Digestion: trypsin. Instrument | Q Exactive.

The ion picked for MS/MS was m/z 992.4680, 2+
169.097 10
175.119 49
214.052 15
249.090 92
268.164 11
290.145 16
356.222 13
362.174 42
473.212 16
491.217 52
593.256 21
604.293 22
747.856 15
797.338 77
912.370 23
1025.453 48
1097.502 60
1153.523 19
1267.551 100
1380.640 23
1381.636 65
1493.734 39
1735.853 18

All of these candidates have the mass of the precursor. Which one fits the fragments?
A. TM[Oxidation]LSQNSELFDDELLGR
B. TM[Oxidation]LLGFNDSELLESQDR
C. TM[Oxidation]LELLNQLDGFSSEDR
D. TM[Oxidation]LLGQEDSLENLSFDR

Candidate C, TM[Oxidation]LELLNQLDGFSSEDR. In terms of matched b and y ions, the counts are 4 for A, 5 for B, 15 for C and 5 for D.

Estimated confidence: 99%
Annotated peaks: y1 +R at 175.119; y2 +D at 290.145; y5 +SSE at 593.256; y7 +GF at 797.338; y8 +D at 912.370; y9 +L at 1025.453; y10 +Q at 1153.523; y11 +N at 1267.551; y12 +L at 1380.640; y13 +L at 1493.734; y15 +LE at 1735.853; b2 +TM[Oxidation] at 249.090; b3 +L at 362.174; b4 +E at 491.217; b5 +L at 604.293; b4-H2O at 473.212